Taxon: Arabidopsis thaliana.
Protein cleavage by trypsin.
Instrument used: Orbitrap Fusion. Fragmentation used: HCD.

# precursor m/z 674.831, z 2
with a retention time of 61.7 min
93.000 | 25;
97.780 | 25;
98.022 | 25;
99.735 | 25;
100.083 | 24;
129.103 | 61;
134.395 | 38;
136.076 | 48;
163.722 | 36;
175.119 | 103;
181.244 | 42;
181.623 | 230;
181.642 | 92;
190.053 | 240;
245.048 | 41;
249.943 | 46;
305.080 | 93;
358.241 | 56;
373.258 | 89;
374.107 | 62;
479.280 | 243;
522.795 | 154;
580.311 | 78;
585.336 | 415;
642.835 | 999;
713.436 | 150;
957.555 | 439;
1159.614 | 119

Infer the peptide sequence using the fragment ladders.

A neutral mass of 1347.647 Da follows from the precursor at m/z 674.831 with charge 2+.

The y-ion series, read from the C-terminus, with a start of 19.018 (water plus a proton):
y1 175.119: +156.101 = R
y3 373.258: +198.139 = perhaps V + V
y5 585.336: +212.078 = a gap that may be D + P (this step gives no order)
y6 713.436: +128.100 = K
y8 957.555: +244.119 = a gap that may be F + P, or L/I + M (this step gives no order)
y10 1159.614: +202.059 = a gap that may be A + M, or C + V, or D + S (this step gives no order)
Final y -> MH+: 189.04 = M(+15.99) with the terminal +42.01

The b-ion series, read from the N-terminus, with a start of 1.007 (one proton):
b1 190.053: +189.046 = M(+15.99) with the terminal +42.01
b2 305.080: +115.027 = D

The complement of y 957.555 lies 87.03 from b 305.080: S

Sequence with mass gaps: [+42.0106]-M[+15.9949]DS<244.119>K<212.078><198.139>R.

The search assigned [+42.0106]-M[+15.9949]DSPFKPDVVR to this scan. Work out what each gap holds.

The gap of 244.119 is PF, calculated 244.121.
The gap of 212.078 is PD, calculated 212.080.
The gap of 198.139 is VV, calculated 198.137.
Peptide mass: 1347.649 Da (calculated).

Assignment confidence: 0.99
Explained peaks: 175.119 = y1 | 190.053 = b1 | 305.080 = b2 | 373.258 = y3 | 374.107 = b3-H2O | 479.280 = y8 2+ | 522.795 = y9 2+ | 580.311 = y10 2+ | 585.336 = y5 | 642.835 = p-CH4SO 2+ | 713.436 = y6 | 957.555 = y8 | 1159.614 = y10